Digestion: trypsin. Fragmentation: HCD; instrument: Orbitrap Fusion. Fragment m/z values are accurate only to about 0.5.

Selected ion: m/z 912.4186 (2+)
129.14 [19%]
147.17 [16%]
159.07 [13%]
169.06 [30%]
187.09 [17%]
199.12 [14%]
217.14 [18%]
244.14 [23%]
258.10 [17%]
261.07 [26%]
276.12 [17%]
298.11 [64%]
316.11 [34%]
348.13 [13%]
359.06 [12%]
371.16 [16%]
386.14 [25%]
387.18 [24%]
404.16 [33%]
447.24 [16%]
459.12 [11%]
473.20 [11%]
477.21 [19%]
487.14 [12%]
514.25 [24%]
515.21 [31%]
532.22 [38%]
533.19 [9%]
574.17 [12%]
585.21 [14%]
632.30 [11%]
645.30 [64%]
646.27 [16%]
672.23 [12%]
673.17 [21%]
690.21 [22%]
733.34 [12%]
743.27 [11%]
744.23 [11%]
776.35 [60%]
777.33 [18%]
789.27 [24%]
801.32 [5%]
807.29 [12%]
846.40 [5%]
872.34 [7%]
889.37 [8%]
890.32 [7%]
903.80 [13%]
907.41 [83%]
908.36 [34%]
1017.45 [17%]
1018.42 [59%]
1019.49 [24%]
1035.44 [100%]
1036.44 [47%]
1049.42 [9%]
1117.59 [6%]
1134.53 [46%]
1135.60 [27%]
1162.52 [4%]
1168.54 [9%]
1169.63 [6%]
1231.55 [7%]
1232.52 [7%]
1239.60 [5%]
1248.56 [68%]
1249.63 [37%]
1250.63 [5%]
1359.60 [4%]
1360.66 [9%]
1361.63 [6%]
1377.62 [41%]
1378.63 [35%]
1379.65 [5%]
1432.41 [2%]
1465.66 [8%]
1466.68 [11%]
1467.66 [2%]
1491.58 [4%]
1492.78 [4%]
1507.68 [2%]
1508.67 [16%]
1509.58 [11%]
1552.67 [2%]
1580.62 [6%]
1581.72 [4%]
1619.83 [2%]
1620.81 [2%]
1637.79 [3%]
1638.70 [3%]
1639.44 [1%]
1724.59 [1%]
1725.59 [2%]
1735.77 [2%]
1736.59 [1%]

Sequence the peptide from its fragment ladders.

Taking the precursor at m/z 912.4186 with its charge of 2+, we get a neutral mass of 1822.823 Da.

y ions: C-terminus first, starting mass water plus a proton (19.018):
y1 147.17: +128.15 = K/Q
y2 276.12: +128.95 = E
y3 404.16: +128.04 = K/Q
y4 532.22: +128.06 = K/Q
y5 645.30: +113.08 = L/I
y6 776.35: +131.05 = M
y7 907.41: +131.06 = M
y8 1035.44: +128.03 = K/Q
y9 1134.53: +99.09 = V
y10 1248.56: +114.03 = N
y11 1377.62: +129.06 = E
y12 1508.67: +131.05 = M
y13 1637.79: +129.12 = E
What remains between the final y ion and the whole peptide (MH+)? 186.04 = a gap consistent with W, or A + D, or E + G, or S + V

b ions, from the N-terminus, starting at a proton (1.007):
b ion 187.09: +186.08 = a gap consistent with W, or A + D, or E + G, or S + V
b ion 316.11: +129.02 = E
b ion 447.24: +131.13 = M
b ion 690.21: +242.97 = a gap consistent with D + K/Q, or E + N, or G + W, or R + S
b ion 789.27: +99.06 = V

Reading, N- to C-terminus: [186.08]EMENV(K/Q)MML(K/Q)(K/Q)E(K/Q) (unresolved stretches are given as masses). L stands for leucine or isoleucine, which have the same mass.

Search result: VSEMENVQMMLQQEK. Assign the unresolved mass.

186.08: VS, 186.100 by calculation
Peptide mass: 1822.826 Da (calculated).

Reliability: 99%
Ions assigned: {"y1": 147.17, "y2": 276.12, "y3": 404.16, "y4": 532.22, "y5": 645.30, "y6": 776.35, "y7": 907.41, "y8": 1035.44, "y9": 1134.53, "y10": 1248.56, "y11": 1377.62, "y12": 1508.67, "y13": 1637.79, "b2": 187.09, "b3": 316.11, "b4": 447.24, "b6": 690.21, "b7": 789.27, "y1-H2O": 129.14, "y2-H2O": 258.10, "y3-H2O": 386.14, "y4-H2O": 514.25, "y4-NH3": 515.21, "y8-H2O": 1017.45, "y8-NH3": 1018.42, "y9-NH3": 1117.59, "y10-NH3": 1231.55, "y11-H2O": 1359.60, "y11-NH3": 1360.66, "y12-NH3": 1491.58, "b2-H2O": 169.06, "b3-H2O": 298.11, "b6-H2O": 672.23, "b6-NH3": 673.17, "b10-NH3": 1162.52, "a2": 159.07, "y7-H2O or a8": 889.37, "y4 iso1": 533.19, "y5 iso1": 646.27, "y6 iso1": 777.33, "y7 iso1": 908.36, "y8-NH3 iso1": 1019.49, "y8 iso1": 1036.44, "y9 iso1": 1135.60, "y10-NH3 iso1": 1232.52, "y10 iso1": 1249.63, "y11-NH3 iso1": 1361.63, "y11 iso1": 1378.63, "y12-NH3 iso1": 1492.78, "y12 iso1": 1509.58}